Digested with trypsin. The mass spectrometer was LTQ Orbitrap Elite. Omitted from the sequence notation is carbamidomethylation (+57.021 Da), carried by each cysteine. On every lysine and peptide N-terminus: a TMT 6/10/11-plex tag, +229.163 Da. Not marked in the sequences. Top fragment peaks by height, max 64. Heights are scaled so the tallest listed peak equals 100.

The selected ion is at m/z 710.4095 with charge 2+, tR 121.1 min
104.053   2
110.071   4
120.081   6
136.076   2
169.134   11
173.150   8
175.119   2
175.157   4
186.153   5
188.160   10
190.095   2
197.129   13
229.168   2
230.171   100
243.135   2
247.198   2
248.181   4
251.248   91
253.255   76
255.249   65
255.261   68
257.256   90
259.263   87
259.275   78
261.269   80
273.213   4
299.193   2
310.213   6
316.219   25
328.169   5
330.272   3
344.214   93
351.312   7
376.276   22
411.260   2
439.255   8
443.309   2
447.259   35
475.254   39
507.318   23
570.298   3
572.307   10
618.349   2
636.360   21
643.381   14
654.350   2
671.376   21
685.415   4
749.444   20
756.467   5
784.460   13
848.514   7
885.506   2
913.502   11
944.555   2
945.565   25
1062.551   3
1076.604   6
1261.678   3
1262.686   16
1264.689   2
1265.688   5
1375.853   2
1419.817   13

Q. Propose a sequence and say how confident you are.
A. NMPVLEMK [0.99]

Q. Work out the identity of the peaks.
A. y1 (376.28), y2 (507.32), y3 (636.36), y4 (749.44), y5 (848.51), y6 (945.57), y7 (1076.60), b1 (344.21), b2 (475.25), b3 (572.31), b4 (671.38), b5 (784.46), b6 (913.50), y3-H2O (618.35), b4-NH3 (654.35), a1 (316.22), a2 (447.26), a4 (643.38), a5 (756.47), a6 (885.51), parent (1419.82), internal PVL (310.21), internal MPV (328.17), internal PVLE (439.26), internal PVLEM (570.30), immonium M (104.05), cleaved tag (230.17)

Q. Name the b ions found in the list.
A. b1, b2, b3, b4, b5 and b6.

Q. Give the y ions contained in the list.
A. y1, y2, y3, y4, y5, y6 and y7.